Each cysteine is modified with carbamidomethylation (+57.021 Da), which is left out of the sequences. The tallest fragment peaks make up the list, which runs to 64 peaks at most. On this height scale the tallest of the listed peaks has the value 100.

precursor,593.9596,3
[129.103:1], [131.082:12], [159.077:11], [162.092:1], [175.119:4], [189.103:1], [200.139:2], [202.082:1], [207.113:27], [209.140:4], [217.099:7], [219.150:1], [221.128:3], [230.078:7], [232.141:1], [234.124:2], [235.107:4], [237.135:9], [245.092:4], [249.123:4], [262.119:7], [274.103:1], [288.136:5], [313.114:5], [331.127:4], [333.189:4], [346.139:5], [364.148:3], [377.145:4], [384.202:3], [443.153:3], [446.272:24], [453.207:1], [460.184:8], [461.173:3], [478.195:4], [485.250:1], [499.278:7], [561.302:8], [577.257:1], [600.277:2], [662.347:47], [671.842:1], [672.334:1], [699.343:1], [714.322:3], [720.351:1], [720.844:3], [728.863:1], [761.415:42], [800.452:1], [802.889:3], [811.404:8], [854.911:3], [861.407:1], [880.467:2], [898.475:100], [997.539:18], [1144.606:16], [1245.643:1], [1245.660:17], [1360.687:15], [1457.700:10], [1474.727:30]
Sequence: ASFNDTFVHVTDLTGR
Posterior probability: 99%
Molecular formula: C78H118N22O26
Precursor error: -1.0 ppm
Share of listed intensity explained: 92%
Bond coverage: 15 of 15
Observed mass: 1778.857 Da
What each peak is:
  898.475 y8
  662.347 y6
  761.415 y7
  1474.727 y13
  207.113 int(SF-CO)
  446.272 y4
  997.539 y9
  1245.660 y11
  1144.606 y10
  1360.687 y12
  131.082 a2
  159.077 b2
  1457.700 y13-NH3
  237.135 int(VH)
  811.404 y14++
  561.302 y5
  262.119 int(FN)
  217.099 int(SF-H2O)
  499.278 y9++
  230.078 int(ND)
  288.136 b3-H2O
  313.114 int(NDT-H2O)
  346.139 int(DTF-H2O)
  333.189 y3
  478.195 int(FNDT)
  175.119 y1
  235.107 int(SF)
  331.127 int(NDT)
  209.140 int(VH-CO)
  249.123 int(TF)
  377.145 int(FND)
  364.148 int(DTF)
  854.911 y15++
  384.202 int(FVH)
  802.889 y14-NH3++
  221.128 int(TF-CO)
  880.467 y8-H2O
  234.124 int(FN-CO)
  232.141 y2
  672.334 y12-NH3++
  453.207 int(HVTD)
  485.250 int(TFVH)
  728.863 y13-H2O++
  202.082 int(ND-CO)
  671.842 y12-H2O++

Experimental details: Organism of origin: Verticillium dahliae JR2. Sample details: strain: JR2; material: mycelium; medium: simulated xylem medium; time: 2 days; extract: GFP pull-down eluate. The peptides come from proteins digested with trypsin. The instrument used was Q Exactive HF. The software merged each recognised isotope cluster into one peak at charge 1.